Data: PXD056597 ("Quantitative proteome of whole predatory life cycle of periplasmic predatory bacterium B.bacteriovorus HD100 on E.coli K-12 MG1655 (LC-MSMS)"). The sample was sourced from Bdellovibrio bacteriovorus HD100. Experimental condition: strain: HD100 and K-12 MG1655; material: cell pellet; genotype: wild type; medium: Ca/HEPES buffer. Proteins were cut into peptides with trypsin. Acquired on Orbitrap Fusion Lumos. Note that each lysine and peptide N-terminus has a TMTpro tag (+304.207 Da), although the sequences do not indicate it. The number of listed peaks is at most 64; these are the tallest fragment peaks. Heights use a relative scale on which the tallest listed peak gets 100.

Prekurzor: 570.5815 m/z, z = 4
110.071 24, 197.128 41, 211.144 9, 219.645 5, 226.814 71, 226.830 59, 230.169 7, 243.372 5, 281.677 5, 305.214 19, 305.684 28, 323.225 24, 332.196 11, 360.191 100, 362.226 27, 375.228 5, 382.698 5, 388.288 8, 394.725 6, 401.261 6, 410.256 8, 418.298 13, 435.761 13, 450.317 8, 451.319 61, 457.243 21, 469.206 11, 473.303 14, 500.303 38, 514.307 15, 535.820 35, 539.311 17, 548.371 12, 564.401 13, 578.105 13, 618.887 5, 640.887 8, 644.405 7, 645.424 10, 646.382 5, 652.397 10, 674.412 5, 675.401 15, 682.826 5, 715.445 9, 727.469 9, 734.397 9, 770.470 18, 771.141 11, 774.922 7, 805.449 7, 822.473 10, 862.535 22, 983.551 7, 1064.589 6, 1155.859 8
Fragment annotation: 451.319 = y1 +K, 539.311 = b2 +SF, 652.397 = b3 +I, 862.535 = b5 +PL, 500.303 = b6 2+ +H, 535.820 = b7 2+ +A, 640.887 = b9 2+ +PI, 281.677 = y2-H2O 2+, 734.397 = y4-NH3, 805.449 = y12-H2O 2+, 110.071 = imm(H), 305.214 = intact tag
Putative peptide: SFIPLHAPIFTGNEK (0.99)
PTMs: only the fixed ones; Calculated mass: 2278.2971 Da; Mass error: -0.1 ppm; Matched intensity: 27%; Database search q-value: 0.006; From protein: GDP-perosamine synthase (Bd1679, Q6MMF4); Residues: 17-31; Observed mass: 2278.297 Da